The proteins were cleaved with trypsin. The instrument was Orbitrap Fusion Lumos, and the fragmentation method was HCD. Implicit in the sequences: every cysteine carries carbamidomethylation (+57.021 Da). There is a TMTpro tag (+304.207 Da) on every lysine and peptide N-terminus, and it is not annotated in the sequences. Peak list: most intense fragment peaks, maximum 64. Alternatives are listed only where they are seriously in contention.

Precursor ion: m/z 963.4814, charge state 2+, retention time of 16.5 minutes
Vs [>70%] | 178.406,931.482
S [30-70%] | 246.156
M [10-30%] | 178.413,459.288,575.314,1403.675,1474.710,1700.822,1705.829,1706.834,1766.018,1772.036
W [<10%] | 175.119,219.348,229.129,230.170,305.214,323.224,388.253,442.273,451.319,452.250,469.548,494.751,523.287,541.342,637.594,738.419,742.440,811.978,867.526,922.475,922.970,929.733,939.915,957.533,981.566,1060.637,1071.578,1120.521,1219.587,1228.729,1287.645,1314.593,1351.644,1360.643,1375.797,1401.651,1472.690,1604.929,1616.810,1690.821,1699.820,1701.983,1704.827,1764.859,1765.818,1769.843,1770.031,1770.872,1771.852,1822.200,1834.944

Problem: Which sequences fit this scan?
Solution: M(ox)APSVTNNTDLTDAR
Est. probability: 99%

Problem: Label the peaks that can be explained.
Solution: 175.12 y1 +R; 246.16 y2 +A; 575.31 y5 +LTD; 1120.52 y10; 1219.59 y11 +V; 1403.68 y13 +PS; 1474.71 y14 +A; 452.25 b1 +M(ox); 523.29 b2 +A; 1351.64 b10; 229.13 y2-NH3; 459.29 b2-CH4SO; 742.44 b5-CH4SO; 957.53 b7-CH4SO; 1071.58 b8-CH4SO; 1287.65 b10-CH4SO; 1616.81 b13-CH4SO; 931.48 p-CH4SO²⁺; 305.21 cleaved tag

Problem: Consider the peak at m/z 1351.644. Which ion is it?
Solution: The identity of the m/z 1351.644 peak is b10: the first 10 residues (MAPSVTNNTD), charge 1+.